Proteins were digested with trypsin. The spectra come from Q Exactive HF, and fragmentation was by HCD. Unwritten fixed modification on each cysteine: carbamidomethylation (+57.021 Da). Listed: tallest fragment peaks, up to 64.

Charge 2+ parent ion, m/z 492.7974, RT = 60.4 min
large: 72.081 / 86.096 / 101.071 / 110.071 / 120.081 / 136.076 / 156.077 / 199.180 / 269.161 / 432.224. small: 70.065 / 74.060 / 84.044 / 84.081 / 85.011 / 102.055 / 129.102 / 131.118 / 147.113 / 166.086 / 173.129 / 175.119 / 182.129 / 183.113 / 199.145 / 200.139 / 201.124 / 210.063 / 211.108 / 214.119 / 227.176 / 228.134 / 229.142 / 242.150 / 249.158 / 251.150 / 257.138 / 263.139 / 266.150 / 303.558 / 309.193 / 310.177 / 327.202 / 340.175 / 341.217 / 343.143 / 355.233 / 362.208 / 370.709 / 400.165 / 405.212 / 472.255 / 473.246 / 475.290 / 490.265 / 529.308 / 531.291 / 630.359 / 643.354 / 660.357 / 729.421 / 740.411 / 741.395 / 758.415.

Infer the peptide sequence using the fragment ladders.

The precursor has m/z 492.7974 and charge 2+, which gives a neutral mass of 983.580 Da.

y series (read from the C-terminus; start 19.018, water plus a proton):
y1 156.077: +137.059 = H
y2 269.161: +113.084 = L/I
y3 432.224: +163.063 = Y
y4 531.291: +99.067 = V
y5 630.359: +99.068 = V
y6 758.415: +128.056 = Q
Intact peptide (MH+) less the final y ion: 226.17 = possibly L/I + L/I

b series, N-terminal residue first, counted from a proton (1.007):
b2 227.176: +226.169 = possibly L/I + L/I
b3 355.233: +128.057 = Q

These steps get as far as {226.169}QVVYLH, leaving the gaps open. L = Leu or Ile.

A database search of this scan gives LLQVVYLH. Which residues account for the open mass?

226.169: LL, 226.168 by calculation
Total: 983.580 Da calculated, 983.580 Da from the precursor.

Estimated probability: 99%
Matched peaks: 86.10 = imm(L/I), 156.08 = y1, 199.18 = a2, 72.08 = imm(V), 101.07 = imm(Q), 432.22 = y3, 269.16 = y2, 110.07 = imm(H), 136.08 = imm(Y), 227.18 = b2, 84.04 = imm(Q-17), 531.29 = y4, 242.15 = internal-LQ, 741.40 = y6-17, 362.21 = internal-VVY, 228.13 = internal-QV, 327.20 = internal-QVV, 630.36 = y5, 200.14 = internal-QV-28, 355.23 = b3, 490.27 = internal-QVVY, 251.15 = y2-18, 263.14 = internal-VY, 199.15 = internal-VV, 758.42 = y6, 341.22 = internal-LQV, 266.15 = y4(2+), 475.29 = internal-VVYL